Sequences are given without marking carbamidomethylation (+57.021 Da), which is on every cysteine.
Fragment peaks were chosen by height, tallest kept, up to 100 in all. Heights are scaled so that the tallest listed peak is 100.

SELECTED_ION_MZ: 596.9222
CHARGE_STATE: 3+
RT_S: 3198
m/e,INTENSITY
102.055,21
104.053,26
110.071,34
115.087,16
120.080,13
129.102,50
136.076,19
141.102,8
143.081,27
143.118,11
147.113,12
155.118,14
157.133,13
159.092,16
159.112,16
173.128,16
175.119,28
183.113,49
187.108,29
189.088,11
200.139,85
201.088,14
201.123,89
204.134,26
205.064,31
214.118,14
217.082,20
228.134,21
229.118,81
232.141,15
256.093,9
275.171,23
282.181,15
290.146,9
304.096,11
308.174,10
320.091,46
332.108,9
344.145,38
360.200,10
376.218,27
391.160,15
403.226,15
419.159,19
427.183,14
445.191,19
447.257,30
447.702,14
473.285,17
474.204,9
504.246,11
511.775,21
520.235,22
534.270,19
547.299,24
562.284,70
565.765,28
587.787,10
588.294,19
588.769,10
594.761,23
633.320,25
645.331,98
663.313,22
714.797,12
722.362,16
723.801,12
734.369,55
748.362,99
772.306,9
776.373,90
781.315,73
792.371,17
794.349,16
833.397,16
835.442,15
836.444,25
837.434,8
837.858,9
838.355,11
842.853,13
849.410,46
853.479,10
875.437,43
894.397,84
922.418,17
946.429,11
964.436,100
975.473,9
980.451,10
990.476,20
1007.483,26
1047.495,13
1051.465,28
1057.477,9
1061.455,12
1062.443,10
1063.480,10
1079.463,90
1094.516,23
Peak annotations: 200.139 -> a2 | 781.315 -> y12^2 | 110.071 -> imm H | 175.119 -> y1 | 104.053 -> imm M | 594.761 -> y9^2 | 663.313 -> y5 | 228.134 -> b2 | 102.055 -> imm E | 534.270 -> y4 | 922.418 -> y7 | 794.349 -> y6 | 403.226 -> y3 | 723.801 -> y11^2 | 714.797 -> y11-H2O^2 | 838.355 -> y13^2 iso1 | 290.146 -> y2 | 772.306 -> y12-H2O^2 | 837.858 -> y13^2
Sequences that fit:
1. NLDEEHEQMEMIDR, 0.99
Elemental formula: C71H113N21O29S2 | Intensity explained: 17% | Protein's organism: Bacteroides intestinalis | Order not shown by the fragments: H6-E7
Probable co-eluting peptide: LDDTWDATAGK, charge 2, m/z 596.78; its peaks: 147.113 -> y1 | 204.134 -> y2 | 229.118 -> b2 | 275.171 -> y3 | 344.145 -> b3 | 376.218 -> y4 | 445.191 -> b4 | 447.257 -> y5 | 562.284 -> y6 | 748.362 -> y7 | 849.410 -> y8 | 964.436 -> y9 | 1079.463 -> y10

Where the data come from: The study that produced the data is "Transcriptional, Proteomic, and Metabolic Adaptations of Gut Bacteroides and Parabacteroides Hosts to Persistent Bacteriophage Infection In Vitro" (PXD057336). The sample was digested using trypsin. Setup: Orbitrap Exploris 480, HCD.